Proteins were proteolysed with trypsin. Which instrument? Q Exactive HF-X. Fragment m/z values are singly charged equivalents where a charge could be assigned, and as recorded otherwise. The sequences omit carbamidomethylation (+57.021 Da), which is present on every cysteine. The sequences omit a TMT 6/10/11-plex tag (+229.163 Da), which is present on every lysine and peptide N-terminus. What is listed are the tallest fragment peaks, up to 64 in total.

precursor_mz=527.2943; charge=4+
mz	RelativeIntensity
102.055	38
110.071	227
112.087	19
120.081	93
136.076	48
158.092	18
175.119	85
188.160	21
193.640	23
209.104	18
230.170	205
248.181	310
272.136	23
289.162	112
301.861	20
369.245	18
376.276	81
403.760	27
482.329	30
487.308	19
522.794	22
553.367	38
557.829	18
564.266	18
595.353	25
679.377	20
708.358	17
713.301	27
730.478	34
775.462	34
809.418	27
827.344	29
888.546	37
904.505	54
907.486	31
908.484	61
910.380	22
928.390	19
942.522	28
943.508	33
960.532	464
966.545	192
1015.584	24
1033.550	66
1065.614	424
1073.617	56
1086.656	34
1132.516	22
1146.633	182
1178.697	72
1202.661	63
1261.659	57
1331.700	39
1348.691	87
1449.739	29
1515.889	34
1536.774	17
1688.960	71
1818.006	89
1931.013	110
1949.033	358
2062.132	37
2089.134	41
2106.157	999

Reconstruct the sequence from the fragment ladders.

Since the precursor at m/z 527.2943 has charge 4+, its neutral mass is 2105.148 Da.

From the C-terminus, the y series, with water plus one proton (19.018) as its origin:
y1 175.119: +156.101 = R
y2 289.162: +114.043 = N
y4 775.462: +486.300 = maybe E + K(+229.16); order not shown
y5 904.505: +129.043 = E
y6 1033.550: +129.045 = E
y7 1146.633: +113.083 = L/I
y8 1261.659: +115.026 = D
y9 1348.691: +87.032 = S
y10 1449.739: +101.048 = T
y11 1536.774: +87.035 = S
Whole peptide (MH+) minus the last y ion: 569.38 = an unresolved gap

Start at 1.007 (a proton) and follow the b series from the N-terminus:
b ion 960.532: +959.525 = an unresolved gap
b ion 1073.617: +113.085 = L/I
b ion 1202.661: +129.044 = E
b ion 1331.700: +129.039 = E
b ion 1688.960: +357.260 = K(+229.16)
b ion 1818.006: +129.046 = E
Difference between MH+ less water and the last b ion: 270.14 = maybe N + R; order not shown

That gives <gap 569.38>STSDLEEKENR; these steps do not settle the rest. Each L may be isoleucine.

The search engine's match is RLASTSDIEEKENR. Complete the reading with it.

[TMT6plex]-RLA weighs 569.385, for the gap of 569.38.
Peptide mass: 2105.148 Da (calculated).

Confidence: very high, 99%
Peak assignments: 175.119 (y1+); 289.162 (y2+); 775.462 (y4+); 904.505 (y5+); 1033.550 (y6+); 1146.633 (y7+); 1261.659 (y8+); 1348.691 (y9+); 1449.739 (y10+); 1536.774 (y11+); 193.640 (b1++); 960.532 (b7+); 1073.617 (b8+); 1202.661 (b9+); 1331.700 (b10+); 1688.960 (b11+); 1818.006 (b12+); 158.092 (y1-NH3+); 272.136 (y2-NH3+); 482.329 (b2-NH3+); 553.367 (b3-NH3+); 942.522 (b7-H2O+); 943.508 (b7-NH3+); 522.794 (parent-H2O++++); 2106.157 (parent+); 102.055 (Imm-E); 112.087 (Imm-R-NH3); 230.170 (cleaved tag)